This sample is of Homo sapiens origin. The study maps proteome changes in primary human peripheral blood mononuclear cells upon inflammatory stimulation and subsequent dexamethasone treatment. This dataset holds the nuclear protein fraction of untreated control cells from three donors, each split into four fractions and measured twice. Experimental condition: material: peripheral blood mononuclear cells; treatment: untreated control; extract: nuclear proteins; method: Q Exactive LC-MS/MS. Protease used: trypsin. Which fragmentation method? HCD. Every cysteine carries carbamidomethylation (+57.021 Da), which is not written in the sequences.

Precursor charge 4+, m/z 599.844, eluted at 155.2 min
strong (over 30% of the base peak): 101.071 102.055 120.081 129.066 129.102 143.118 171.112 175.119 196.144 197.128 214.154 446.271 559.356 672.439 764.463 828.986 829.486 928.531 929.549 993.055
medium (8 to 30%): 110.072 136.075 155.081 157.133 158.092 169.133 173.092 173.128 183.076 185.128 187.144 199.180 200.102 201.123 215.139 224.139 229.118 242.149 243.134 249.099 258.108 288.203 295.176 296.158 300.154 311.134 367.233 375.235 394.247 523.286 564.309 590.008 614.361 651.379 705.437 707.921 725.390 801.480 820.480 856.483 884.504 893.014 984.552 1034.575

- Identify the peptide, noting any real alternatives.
  QIAVEAQEILRTDKELIATVR
Certainty: 99%
Also possible: none

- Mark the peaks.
  101.07 a1, 102.06 immonium E, 143.12 int(AV-CO), 155.08 int(AT-H2O), 157.13 int(IA-CO), 158.09 y1-NH3, 171.11 int(AV), 173.09 int(AT), 173.13 int(TV-CO), 175.12 y1, 185.13 int(IA), 200.10 int(AQ), 201.12 int(TV), 214.15 a2, 215.14 int(EI-CO), 224.14 b2-H2O, 229.12 int(VE), 242.15 b2, 243.13 int(EI), 258.11 int(QE), 295.18 b3-H2O, 296.16 b3-NH3, 300.15 int(AVE), 375.24 y3, 394.25 b4-H2O, 446.27 y4, 523.29 b5-H2O, 559.36 y5, 651.38 y11++, 672.44 y6, 707.92 y12++, 725.39 b13-H2O++, 764.46 y13++, 801.48 y7, 828.99 y14++, 829.49 y14++ iso1, 884.50 y15-NH3++, 893.01 y15++, 928.53 y16++, 993.06 y17++

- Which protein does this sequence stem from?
  Flotillin-2 (FLOT2, Q14254), residues 267 to 287.

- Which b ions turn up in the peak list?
  b2.

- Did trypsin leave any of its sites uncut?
  2 in total, after R11 and K14.